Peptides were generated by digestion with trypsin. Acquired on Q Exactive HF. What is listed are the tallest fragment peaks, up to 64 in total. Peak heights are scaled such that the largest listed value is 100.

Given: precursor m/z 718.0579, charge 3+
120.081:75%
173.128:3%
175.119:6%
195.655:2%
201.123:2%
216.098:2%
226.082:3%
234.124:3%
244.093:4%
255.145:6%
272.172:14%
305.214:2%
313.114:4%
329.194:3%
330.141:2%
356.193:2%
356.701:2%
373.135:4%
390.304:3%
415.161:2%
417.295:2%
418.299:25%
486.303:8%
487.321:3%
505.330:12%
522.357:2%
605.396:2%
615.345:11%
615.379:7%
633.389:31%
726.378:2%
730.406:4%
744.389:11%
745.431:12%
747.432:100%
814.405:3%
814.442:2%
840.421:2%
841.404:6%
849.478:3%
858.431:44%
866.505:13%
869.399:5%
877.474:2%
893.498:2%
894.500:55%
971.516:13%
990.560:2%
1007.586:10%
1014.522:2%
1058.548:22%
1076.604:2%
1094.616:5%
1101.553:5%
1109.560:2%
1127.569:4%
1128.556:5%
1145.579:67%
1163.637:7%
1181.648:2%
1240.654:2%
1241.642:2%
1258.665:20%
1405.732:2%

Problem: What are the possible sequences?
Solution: (tmtpro)-ISQNFLSSINEEITPR
Confidence: high

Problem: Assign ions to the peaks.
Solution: 175.119 y1, 272.172 y2, 486.303 y4, 615.345 y5, 744.389 y6, 858.431 y7, 971.516 y8, 1058.548 y9, 1145.579 y10, 1258.665 y11, 1405.732 y12, 418.299 b1, 505.330 b2, 633.389 b3, 747.432 b4, 894.500 b5, 1007.586 b6, 1094.616 b7, 1181.648 b8, 255.145 y2-NH3, 356.193 y3-NH3, 726.378 y6-H2O, 840.421 y7-H2O, 841.404 y7-NH3, 1127.569 y10-H2O, 1128.556 y10-NH3, 1240.654 y11-H2O, 1241.642 y11-NH3, 487.321 b2-H2O, 615.379 b3-H2O, 730.406 b4-NH3, 877.474 b5-NH3, 990.560 b6-NH3, 1076.604 b7-H2O, 1163.637 b8-H2O, 390.304 a1, 605.396 a3, 866.505 a5, 173.128 internal LS-CO, 201.123 internal LS, 216.098 internal SQ, 226.082 internal NE-H2O, 244.093 internal NE, 330.141 internal SQN, 373.135 internal NEE, 120.081 imm. F, 305.214 whole tag

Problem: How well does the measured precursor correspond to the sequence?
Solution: The calculated m/z is 718.0572, so the error is +1.0 ppm.

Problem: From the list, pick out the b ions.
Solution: b1, b2, b3, b4, b5, b6, b7 and b8.